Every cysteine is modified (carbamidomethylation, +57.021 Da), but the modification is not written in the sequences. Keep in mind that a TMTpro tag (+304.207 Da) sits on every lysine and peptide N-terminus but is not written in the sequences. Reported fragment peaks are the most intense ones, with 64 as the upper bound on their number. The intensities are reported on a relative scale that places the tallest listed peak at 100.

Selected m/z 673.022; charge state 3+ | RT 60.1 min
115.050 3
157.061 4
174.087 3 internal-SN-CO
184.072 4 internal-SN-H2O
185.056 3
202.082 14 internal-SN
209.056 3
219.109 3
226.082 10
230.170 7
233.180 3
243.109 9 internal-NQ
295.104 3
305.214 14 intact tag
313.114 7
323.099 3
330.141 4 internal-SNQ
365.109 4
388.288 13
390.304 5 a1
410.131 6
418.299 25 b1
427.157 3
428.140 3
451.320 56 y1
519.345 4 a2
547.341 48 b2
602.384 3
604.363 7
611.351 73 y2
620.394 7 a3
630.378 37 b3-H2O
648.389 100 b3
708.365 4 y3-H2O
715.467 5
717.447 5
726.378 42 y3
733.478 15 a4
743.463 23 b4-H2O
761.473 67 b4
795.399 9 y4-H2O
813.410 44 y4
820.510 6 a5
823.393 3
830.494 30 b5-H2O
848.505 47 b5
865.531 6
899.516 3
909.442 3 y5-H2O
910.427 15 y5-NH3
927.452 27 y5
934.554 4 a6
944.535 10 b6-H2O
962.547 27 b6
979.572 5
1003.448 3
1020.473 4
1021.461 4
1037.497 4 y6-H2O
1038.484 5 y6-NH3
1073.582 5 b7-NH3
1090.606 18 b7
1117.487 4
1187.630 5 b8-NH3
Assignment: LETLSNQNSDCK
Confidence: high
PTMs: only the fixed ones
Monoisotopic mass: 2016.0443 Da
Share of listed intensity explained: 86%
Cleavages seen: 11 of 11
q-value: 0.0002
Observed mass: 2016.044 Da

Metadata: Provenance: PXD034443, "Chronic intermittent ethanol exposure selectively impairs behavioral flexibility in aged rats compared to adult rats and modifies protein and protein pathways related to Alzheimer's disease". Organism of origin: Rattus norvegicus. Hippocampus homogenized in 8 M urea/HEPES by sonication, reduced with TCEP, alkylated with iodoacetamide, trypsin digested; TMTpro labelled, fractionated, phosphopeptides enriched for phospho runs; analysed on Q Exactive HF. Sample conditions: material: hippocampus; time: young adult (8 weeks old at start); tmt mix: ethanol gavage and water gavage rats; fraction: 2. Protease used: trypsin. Acquisition was done on Q Exactive HF.